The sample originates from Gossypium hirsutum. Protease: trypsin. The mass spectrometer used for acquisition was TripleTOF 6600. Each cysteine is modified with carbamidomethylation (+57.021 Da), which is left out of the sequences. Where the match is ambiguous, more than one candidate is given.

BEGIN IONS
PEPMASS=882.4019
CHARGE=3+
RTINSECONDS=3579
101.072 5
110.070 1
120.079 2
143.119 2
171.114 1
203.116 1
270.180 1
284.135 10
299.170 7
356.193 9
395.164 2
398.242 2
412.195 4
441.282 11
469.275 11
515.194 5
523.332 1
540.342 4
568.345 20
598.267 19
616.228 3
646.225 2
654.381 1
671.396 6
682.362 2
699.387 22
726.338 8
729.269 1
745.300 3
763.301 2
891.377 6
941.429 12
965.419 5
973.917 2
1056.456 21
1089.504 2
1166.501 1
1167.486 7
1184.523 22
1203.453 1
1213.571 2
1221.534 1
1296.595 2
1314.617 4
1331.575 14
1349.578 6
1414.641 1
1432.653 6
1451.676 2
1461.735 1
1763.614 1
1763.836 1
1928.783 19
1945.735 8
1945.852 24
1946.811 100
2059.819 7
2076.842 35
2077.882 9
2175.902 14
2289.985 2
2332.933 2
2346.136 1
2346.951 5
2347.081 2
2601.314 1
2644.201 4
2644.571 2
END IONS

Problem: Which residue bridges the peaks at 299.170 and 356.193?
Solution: Here the gap is 57.023, a match for glycine (G) with its residue mass of 57.021.

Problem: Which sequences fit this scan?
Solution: GIQGIVMPGCAETFQDSQQWQHQ, high, 99%

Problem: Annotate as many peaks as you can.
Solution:
- 101.07: immonium Q
- 110.07: immonium H
- 120.08: immonium F
- 143.12: a2
- 171.11: b2
- 270.18: int(GIV)
- 284.14: y2
- 299.17: b3
- 356.19: b4
- 395.16: y3-NH3
- 398.24: int(QGIV)
- 412.20: y3
- 441.28: a5
- 469.28: b5
- 515.19: int(PGCAE)
- 568.35: b6
- 598.27: y4
- 671.40: a7
- 682.36: b7-NH3
- 699.39: b7
- 726.34: y5
- 941.43: y7
- 973.92: y16²⁺
- 1056.46: y8
- 1166.50: y9-H2O
- 1167.49: y9-NH3
- 1184.52: y9
- 1213.57: b12
- 1296.60: b13-H2O
- 1314.62: b13
- 1331.58: y10
- 1414.64: y11-H2O
- 1928.78: y16-H2O
- 1946.81: y16
- 2059.82: y17-H2O
- 2077.88: y17
- 2289.99: y19

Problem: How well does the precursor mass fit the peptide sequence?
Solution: Since the calculated m/z is 882.4006, the error works out to +1.5 ppm.

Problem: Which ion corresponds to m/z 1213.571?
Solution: m/z 1213.571: b12, the first 12 residues (GIQGIVMPGCAE), charge 1+.

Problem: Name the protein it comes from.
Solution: Legumin A (LEGA, P09802), residues 101 to 123; it is shared, with other genes numbering 1.

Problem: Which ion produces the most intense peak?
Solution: The annotation at m/z 1946.811 is y16, which stands for the last 16 residues (PGCAETFQDSQQWQHQ), charge 1+.